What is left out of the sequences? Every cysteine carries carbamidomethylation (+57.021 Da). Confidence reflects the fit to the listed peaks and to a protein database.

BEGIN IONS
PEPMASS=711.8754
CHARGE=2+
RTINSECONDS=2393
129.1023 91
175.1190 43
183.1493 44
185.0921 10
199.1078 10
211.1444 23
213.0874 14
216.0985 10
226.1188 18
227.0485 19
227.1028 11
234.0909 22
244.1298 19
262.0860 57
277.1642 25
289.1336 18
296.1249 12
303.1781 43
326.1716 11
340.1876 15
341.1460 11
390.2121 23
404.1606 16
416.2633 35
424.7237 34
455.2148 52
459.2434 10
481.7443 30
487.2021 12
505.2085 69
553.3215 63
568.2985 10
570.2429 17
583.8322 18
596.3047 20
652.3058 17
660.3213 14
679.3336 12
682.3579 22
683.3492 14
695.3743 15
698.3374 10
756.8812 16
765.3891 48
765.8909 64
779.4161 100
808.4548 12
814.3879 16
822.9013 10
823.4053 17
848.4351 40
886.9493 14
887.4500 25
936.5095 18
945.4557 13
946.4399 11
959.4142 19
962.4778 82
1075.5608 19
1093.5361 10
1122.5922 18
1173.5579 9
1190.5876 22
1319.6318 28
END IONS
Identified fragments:
175.1190	y1 +R
459.2434	y3 +FH
596.3047	y4 +H
695.3743	y5 +V
808.4548	y6 +I
936.5095	y7 +Q
1122.5922	y8 +W
1093.5361	b9-H2O
Sequence: DGKWQIVHFHR (90%)
PTMs: none
Chemical formula: C66H95N21O15
Mass error: +3.2 ppm
Matched intensity: 9%
Backbone bonds with an ion: 7 of 10
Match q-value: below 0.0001
Source protein: Calcium/calmodulin-dependent protein kinase type II subunit alpha (Camk2a, P11798)
Protein positions: 459-469
Stretches of unproven order: D1-K3, F9-H10

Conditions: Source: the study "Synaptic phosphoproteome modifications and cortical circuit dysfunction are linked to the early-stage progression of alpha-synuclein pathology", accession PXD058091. organism=Mus musculus. Experimental condition: strain: C57; material: sensorimotor cortex homogenate; treatment: monomeric alpha-synuclein (control); time: 3 months post-injection; extract: phosphopeptide enrichment (PolyMAC). Protease: trypsin. Instrument: Orbitrap Fusion Lumos; fragmentation: HCD.